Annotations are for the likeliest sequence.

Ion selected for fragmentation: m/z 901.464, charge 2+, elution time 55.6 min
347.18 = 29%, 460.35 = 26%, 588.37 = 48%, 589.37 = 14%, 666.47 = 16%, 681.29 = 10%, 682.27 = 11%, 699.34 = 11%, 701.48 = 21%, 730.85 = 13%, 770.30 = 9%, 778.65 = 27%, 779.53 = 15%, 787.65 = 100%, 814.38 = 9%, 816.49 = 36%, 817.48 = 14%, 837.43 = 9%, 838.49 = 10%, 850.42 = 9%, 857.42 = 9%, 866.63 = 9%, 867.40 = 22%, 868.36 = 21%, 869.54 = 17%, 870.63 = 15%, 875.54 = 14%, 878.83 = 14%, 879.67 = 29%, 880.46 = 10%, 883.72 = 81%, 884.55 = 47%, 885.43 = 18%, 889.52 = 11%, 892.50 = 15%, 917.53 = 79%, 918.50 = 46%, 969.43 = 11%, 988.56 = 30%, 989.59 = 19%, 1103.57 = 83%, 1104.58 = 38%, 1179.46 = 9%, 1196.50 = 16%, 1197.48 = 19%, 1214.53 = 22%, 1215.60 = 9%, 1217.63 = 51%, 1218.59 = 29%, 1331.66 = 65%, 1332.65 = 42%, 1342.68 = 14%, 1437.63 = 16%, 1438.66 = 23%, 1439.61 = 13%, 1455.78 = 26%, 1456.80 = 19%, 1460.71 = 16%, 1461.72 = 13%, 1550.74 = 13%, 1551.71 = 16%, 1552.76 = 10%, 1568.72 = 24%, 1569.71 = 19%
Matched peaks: 347.18 y3; 460.35 y4; 588.37 y5; 701.48 y6; 816.49 y7; 917.53 y8; 988.56 y9; 1103.57 y10; 1217.63 y11; 1331.66 y12; 666.47 y12(2+); 1460.71 y13; 730.85 y13(2+); 787.65 y14(2+); 699.34 b6; 814.38 b7; 1214.53 b11; 1342.68 b12; 1455.78 b13; 1568.72 b14; 681.29 b6-H2O; 682.27 b6-NH3; 867.40 b8-H2O; 969.43 b9-NH3; 1196.50 b11-H2O; 1197.48 b11-NH3; 1437.63 b13-H2O; 1438.66 b13-NH3; 1550.74 b14-H2O; 1551.71 b14-NH3; 857.42 a8; 892.50 precursor-H2O(2+); 589.37 y5 13C; 817.48 y7 13C; 918.50 y8 13C; 989.59 y9 13C; 1104.58 y10 13C; 1215.60 b11 13C; 1218.59 y11 13C; 1332.65 y12 13C; 1439.61 b13-NH3 13C; 1456.80 b13 13C; 1461.72 y13 13C; 1552.76 b14-NH3 13C; 1569.71 b14 13C
Plausible peptides: {"EVLENNN(deam)ATDIQIISK": "98%"}
Chemical formula: C76H128N20O30; Share of listed intensity explained: 76%; Organism: Clostridioides difficile; Neutral mass: 1800.913 Da; Order taken from the database: E1-V2, S15-K16

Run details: Organism(s): Clostridioides difficile 630. Recorded for this sample: strain: 630Δerm; material: cells; extract: cytosolic protein fraction; medium: brain heart infusion (BHI) complex medium; time: early stationary phase; internal standard: 15N-labelled cells grown on 15N-CDCM. Proteins were digested with trypsin. Spectra were acquired by CID fragmentation; the instrument was LTQ Orbitrap Velos. Expect fragment mass errors of up to 0.5 m/z.